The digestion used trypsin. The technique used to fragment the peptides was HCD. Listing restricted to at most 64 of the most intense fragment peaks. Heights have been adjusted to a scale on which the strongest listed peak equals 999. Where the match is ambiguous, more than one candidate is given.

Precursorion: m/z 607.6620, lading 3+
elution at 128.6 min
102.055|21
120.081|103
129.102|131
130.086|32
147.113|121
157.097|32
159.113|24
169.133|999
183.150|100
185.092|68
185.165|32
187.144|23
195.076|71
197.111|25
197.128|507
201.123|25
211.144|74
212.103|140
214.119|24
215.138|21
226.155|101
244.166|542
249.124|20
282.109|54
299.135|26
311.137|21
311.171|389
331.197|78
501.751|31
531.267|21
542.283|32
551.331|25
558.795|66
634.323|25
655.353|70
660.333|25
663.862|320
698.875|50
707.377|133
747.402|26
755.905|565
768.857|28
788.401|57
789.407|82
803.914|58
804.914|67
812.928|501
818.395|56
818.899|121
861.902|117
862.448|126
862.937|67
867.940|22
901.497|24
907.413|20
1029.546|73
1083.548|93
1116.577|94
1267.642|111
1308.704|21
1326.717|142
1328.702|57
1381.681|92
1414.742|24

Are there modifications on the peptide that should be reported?
No modifications to list.

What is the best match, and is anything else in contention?
#1 PVNPSPLSQLQRMEPK - 0.99

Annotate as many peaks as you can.
102.055 [imm(E)]; 129.102 [y1-H2O]; 130.086 [y1-NH3]; 147.113 [y1]; 157.097 [internal PS-CO]; 169.133 [a2]; 183.150 [internal PL-CO]; 185.092 [internal PS]; 197.128 [b2]; 201.123 [internal LS]; 211.144 [internal PL]; 212.103 [internal NP]; 214.119 [internal VN]; 226.155 [y2-H2O]; 244.166 [y2]; 299.135 [internal NPS]; 311.171 [b3]; 542.283 [y14 3+]; 558.795 [y9 2+]; 655.353 [y11-NH3 2+]; 663.862 [y11 2+]; 707.377 [y12 2+]; 755.905 [y13 2+]; 788.401 [y6]; 789.407 [b14 2+]; 803.914 [y14-H2O 2+]; 812.928 [y14 2+]; 901.497 [y7]; 1029.546 [y8]; 1116.577 [y9]; 1308.704 [y11-H2O]; 1326.717 [y11]